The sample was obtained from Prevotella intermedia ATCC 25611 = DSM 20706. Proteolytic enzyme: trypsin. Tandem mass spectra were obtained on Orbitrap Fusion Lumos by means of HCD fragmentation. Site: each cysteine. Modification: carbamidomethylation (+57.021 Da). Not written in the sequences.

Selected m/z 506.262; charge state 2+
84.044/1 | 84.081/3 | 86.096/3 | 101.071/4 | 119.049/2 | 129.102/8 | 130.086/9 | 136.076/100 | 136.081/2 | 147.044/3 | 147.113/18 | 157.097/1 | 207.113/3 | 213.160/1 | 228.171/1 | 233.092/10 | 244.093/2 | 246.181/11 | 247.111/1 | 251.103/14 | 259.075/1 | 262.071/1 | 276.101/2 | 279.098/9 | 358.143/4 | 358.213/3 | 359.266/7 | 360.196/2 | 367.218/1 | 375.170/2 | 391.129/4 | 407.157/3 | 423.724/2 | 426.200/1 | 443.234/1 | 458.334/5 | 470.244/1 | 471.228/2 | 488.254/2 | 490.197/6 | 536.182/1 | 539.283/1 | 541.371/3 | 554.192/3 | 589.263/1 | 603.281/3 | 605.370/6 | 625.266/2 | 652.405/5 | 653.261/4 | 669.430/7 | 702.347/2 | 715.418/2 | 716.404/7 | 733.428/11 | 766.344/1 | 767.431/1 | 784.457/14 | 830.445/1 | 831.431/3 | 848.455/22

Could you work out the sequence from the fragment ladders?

Precursor m/z 506.262 at 2+ works out to 1010.509 Da neutral mass.

The y-ion series, read from the C-terminus, with a start of 19.018 (water plus a proton):
y1 147.113: +128.095 = K
y2 246.181: +99.068 = V
y3 359.266: +113.085 = L/I
y4 458.334: +99.068 = V
y5 605.370: +147.036 = M(+15.99)
y6 733.428: +128.058 = Q
y7 848.455: +115.027 = D
Final y -> MH+: 163.06 = Y

b ions: N-terminus first, starting mass one proton (1.007):
b2 279.098: +278.091 = possibly D + Y, or F + M, or M + M(+15.99) (order not shown)
b3 407.157: +128.059 = Q
b4 554.192: +147.035 = M(+15.99)
b5 653.261: +99.069 = V
b6 766.344: +113.083 = L/I
Delta mass, final b ion to full peptide (MH+ minus water): 227.16 = possibly K + V (order not shown)

Matched to YDQM(+15.99)VIVK, 1010.511 Da calc. The masses do not tell L from I, so that choice is not read from the ladders.

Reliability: 99%
Peak assignments: y(1) +K 147.113, y(2) +V 246.181, y(3) +I 359.266, y(4) +V 458.334, y(5) +M(+15.99) 605.370, y(6) +Q 733.428, y(6)++ 367.218, y(7) +D 848.455, b(2) +YD 279.098, b(3) +Q 407.157, b(4) +M(+15.99) 554.192, b(5) +V 653.261, b(6) +I 766.344, y(1)-H2O 129.102, y(1)-NH3 130.086, y(2)-H2O 228.171, y(5)-CH4SO 541.371, y(6)-CH4SO 669.430, y(6)-NH3 716.404, y(7)-CH4SO 784.457, y(7)-H2O 830.445, y(7)-NH3 831.431, b(4)-CH4SO 490.197, b(4)-H2O 536.182, b(5)-CH4SO 589.263, b(6)-CH4SO 702.347, a(2) 251.103, a(5) 625.266, internal VI 213.160, internal DQ 244.093, internal M(+15.99)V 247.111, internal QM(+15.99) 276.101, internal M(+15.99)VI 360.196, internal QM(+15.99)V 375.170, internal DQM(+15.99) 391.129, internal QM(+15.99)VI 488.254, imm. Q-NH3 84.044, imm. K-NH3 84.081, imm. L/I 86.096, imm. Q 101.071, imm. Y 136.076